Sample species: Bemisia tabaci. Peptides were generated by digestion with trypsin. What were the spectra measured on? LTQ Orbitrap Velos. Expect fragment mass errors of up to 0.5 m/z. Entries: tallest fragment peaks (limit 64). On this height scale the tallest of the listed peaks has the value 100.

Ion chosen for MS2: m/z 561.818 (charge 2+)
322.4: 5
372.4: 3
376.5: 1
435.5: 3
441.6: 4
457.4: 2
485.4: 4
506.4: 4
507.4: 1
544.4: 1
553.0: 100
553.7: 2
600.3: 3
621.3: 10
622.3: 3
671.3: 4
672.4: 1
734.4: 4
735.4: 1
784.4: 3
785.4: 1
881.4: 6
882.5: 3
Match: QIFLDALFR
Assignment confidence: confident
Mods: none
Elemental formula: C54H83N13O13
Calculated monoisotopic mass: 1121.6233 Da
Share of listed intensity explained: 94%
Order taken from the database: Q1-I2, F8-R9
Peak identities: y2 at 322.4, y3 at 435.5, y4 at 506.4, y5 at 621.3, y6 at 734.4, y7 at 881.4, b3-NH3 at 372.4, b4-NH3 at 485.4, b5-NH3 at 600.3, b6-NH3 at 671.3, b7-NH3 at 784.4, p-H2O²⁺ at 553.0, y4 isotope at 507.4, y5 isotope at 622.3, b6-NH3 isotope at 672.4, y6 isotope at 735.4, b7-NH3 isotope at 785.4, y7 isotope at 882.5